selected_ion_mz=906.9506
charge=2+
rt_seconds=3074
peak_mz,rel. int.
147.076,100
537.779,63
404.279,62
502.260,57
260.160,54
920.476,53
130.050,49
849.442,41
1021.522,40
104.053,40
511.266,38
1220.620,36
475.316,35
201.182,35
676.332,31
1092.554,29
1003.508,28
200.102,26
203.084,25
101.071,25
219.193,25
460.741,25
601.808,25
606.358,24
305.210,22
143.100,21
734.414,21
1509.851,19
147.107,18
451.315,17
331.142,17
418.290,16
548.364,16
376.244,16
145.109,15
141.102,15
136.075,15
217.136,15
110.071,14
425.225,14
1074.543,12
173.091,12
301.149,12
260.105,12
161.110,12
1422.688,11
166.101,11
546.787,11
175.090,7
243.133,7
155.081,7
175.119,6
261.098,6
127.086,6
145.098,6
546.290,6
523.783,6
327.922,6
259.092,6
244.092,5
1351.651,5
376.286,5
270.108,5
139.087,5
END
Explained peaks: y1 = 147.08, y2 = 260.16, b1 = 404.28, b2 = 475.32, b3 = 606.36, b4 = 734.41, b5 = 849.44, b6 = 920.48, b7 = 1021.52, b8 = 1092.55, b9 = 1220.62, b10 = 1351.65, b11 = 1422.69, y1-NH3 = 130.05, y2-NH3 = 243.13, b7-H2O = 1003.51, b8-H2O = 1074.54, a1 = 376.29, internal-AT-H2O = 155.08, internal-AT = 173.09, internal-AM-CO = 175.09, internal-AQ = 200.10, internal-AM = 203.08, internal-QD = 244.09, internal-MQ = 260.11, internal-TAQ = 301.15, internal-AMQ = 331.14, imm(Q) = 101.07, imm(M) = 104.05, cleaved tag = 305.21
Best match: [iTRAQ8plex]-VAMQDATAQMAMLQ [0.99]
Modifications: an iTRAQ 8-plex tag on the N-terminus | Formula: C68[13C]7H129N20[15N]O24S3 | Theoretical neutral mass: 1811.8887 Da | Bond coverage: 13 of 13 | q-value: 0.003 | Neutral mass: 1811.887 Da | Order not fixed by the main ion series: none

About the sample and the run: Cleavage enzyme: trypsin. Recorded on Q Exactive.